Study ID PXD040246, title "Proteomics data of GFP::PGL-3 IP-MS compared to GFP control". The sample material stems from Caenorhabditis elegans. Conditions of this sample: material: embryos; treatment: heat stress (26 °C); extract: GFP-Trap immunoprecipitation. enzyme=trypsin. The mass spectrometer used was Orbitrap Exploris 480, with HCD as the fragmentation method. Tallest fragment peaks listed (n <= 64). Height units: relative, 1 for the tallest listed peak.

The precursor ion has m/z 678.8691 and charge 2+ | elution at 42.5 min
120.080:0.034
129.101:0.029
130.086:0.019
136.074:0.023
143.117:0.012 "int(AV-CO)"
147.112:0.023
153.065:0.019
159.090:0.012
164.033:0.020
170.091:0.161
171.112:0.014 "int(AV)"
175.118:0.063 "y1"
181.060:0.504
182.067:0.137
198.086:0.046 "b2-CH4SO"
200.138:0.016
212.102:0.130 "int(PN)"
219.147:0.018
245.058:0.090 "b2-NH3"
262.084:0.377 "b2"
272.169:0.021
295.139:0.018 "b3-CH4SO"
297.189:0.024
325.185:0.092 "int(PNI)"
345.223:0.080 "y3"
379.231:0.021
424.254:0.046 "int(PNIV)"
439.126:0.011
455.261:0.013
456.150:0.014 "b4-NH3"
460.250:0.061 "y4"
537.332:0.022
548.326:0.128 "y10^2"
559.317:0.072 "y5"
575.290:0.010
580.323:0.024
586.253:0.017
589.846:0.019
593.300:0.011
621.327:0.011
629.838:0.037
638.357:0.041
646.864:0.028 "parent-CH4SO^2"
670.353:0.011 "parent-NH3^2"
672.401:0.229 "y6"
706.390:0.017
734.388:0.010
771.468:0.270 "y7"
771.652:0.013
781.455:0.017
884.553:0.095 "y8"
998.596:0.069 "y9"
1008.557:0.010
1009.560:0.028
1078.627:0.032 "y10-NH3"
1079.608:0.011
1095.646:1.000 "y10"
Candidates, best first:
1) NM(ox)PNIVLVDAVR (0.99)
PTMs: oxidation on M2
Precursor mass error: +0.4 ppm
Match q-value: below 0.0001
Taxon: Caenorhabditis elegans
Precursor neutral mass: 1355.724 Da
Order not shown by the fragments: N1-M2, A10-V11